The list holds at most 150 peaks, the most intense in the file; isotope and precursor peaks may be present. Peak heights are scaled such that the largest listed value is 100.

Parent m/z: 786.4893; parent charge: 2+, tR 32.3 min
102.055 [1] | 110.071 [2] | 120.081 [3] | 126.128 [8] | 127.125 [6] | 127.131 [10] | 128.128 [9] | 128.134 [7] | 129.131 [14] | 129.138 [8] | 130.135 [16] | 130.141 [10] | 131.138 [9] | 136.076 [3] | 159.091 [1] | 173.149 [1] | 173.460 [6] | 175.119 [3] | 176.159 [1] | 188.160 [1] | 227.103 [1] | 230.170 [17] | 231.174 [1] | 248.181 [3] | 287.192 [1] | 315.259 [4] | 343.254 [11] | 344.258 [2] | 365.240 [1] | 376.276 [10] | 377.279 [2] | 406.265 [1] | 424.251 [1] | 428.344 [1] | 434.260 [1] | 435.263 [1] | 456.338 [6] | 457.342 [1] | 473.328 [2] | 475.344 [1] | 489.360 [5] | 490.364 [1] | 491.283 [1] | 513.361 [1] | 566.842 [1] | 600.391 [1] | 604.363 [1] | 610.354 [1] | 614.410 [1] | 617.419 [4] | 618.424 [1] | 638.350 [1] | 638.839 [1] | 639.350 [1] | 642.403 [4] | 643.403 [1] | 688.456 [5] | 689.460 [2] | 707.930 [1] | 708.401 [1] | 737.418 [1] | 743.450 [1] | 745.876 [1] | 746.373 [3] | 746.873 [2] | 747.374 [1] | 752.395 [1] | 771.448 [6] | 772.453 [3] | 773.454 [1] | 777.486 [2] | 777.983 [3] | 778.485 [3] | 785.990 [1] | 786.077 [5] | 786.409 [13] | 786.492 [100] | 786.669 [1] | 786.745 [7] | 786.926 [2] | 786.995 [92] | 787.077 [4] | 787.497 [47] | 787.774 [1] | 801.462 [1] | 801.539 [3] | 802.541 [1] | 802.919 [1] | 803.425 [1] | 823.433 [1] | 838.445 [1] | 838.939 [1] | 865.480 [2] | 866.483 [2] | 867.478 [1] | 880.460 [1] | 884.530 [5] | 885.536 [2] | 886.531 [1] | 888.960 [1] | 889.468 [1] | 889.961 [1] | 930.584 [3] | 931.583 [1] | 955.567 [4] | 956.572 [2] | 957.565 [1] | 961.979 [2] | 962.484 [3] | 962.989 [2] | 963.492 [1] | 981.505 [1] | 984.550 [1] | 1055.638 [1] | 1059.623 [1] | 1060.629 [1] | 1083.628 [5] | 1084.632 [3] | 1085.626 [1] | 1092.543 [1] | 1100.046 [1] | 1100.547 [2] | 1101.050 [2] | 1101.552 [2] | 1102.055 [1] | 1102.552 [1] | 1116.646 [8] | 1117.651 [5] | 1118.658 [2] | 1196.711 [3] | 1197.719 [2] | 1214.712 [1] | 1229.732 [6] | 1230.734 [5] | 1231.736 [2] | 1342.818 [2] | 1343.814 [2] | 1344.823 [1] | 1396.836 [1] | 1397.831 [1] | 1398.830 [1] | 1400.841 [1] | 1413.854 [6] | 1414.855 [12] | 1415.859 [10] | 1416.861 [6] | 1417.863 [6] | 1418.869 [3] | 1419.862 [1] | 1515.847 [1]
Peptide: (tmt)-LIGEELAQLK(tmt)
Chance of being right: 0.99
Elemental formula: C66[13C]8H128N14[15N]2O20
Intensity explained: 54%
Bonds covered: 9 of 9
Source protein: Ataxin-3 (ATXN3, P54252)
Species: Homo sapiens
Peak assignments: 102.055 is imm E | 126.128 is reporter ion | 127.125 is reporter ion | 127.131 is reporter ion | 128.128 is reporter ion | 128.134 is reporter ion | 129.131 is reporter ion | 129.138 is reporter ion | 130.135 is reporter ion | 130.141 is reporter ion | 131.138 is reporter ion | 230.170 is tag ion | 231.174 is tag ion+i | 315.259 is a1 | 343.254 is b1 | 344.258 is b1+i | 376.276 is y1 | 377.279 is y1+i | 428.344 is a2 | 456.338 is b2 | 457.342 is b2+i | 489.360 is y2 | 490.364 is y2+i | 513.361 is b3 | 600.391 is y3-NH3 | 614.410 is a4 | 617.419 is y3 | 618.424 is y3+i | 642.403 is b4 | 643.403 is b4+i | 688.456 is y4 | 689.460 is y4+i | 743.450 is a5 | 771.448 is b5 | 772.453 is b5+i | 773.454 is b5+2i | 777.486 is p-H2O^2 | 777.983 is p-NH3^2 | 778.485 is p-NH3^2+i | 786.492 is p^2 | 801.539 is y5 | 802.541 is y5+i | 884.530 is b6 | 885.536 is b6+i | 930.584 is y6 | 931.583 is y6+i | 955.567 is b7 | 956.572 is b7+i | 1059.623 is y7 | 1060.629 is y7+i | 1083.628 is b8 | 1084.632 is b8+i | 1085.626 is b8+2i | 1116.646 is y8 | 1117.651 is y8+i | 1118.658 is y8+2i | 1196.711 is b9 | 1197.719 is b9+i | 1229.732 is y9 | 1230.734 is y9+i | 1231.736 is y9+2i

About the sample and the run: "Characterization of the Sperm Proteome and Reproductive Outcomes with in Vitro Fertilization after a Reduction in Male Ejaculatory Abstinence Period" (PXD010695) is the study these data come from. This sample is of Homo sapiens origin. Sample details: material: sperm from semen; clinical group: normal. The proteins had been digested by trypsin. Mass spectrometer: Orbitrap Fusion. Fragmentation method: HCD.